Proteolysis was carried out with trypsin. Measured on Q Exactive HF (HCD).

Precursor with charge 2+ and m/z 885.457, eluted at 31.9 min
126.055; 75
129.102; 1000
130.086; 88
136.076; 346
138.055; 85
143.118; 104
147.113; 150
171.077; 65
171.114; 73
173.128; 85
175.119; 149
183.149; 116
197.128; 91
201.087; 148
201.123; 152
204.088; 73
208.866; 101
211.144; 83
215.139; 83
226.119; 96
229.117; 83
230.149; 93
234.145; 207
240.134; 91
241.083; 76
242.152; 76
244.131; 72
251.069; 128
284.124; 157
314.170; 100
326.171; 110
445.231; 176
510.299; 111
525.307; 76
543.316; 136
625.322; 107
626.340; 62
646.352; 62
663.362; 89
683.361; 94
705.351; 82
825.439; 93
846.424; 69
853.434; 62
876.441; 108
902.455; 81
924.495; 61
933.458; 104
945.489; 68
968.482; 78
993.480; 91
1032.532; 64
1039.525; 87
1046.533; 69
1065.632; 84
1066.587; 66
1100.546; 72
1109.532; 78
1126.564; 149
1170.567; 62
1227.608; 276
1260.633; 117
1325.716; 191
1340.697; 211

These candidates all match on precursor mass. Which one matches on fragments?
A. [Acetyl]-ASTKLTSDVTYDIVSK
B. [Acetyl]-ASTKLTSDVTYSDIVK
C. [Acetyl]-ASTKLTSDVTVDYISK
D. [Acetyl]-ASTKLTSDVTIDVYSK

C, namely [Acetyl]-ASTKLTSDVTVDYISK. b and y ions matched: 13 for A, 12 for B, 16 for C and 13 for D.

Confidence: 0.90
Annotated peaks: 147.113 [y1], 234.145 [y2], 510.299 [y4], 625.322 [y5], 825.439 [y7], 924.495 [y8], 1039.525 [y9], 1126.564 [y10], 1227.608 [y11], 1340.697 [y12], 201.087 [b2], 543.316 [b5], 846.424 [b8], 945.489 [b9], 1046.533 [b10], 1260.633 [b12], 129.102 [y1-H2O], 130.086 [y1-NH3], 1109.532 [y10-NH3], 284.124 [b3-H2O], 525.307 [b5-H2O], 626.340 [b6-H2O], 136.076 [Y immonium]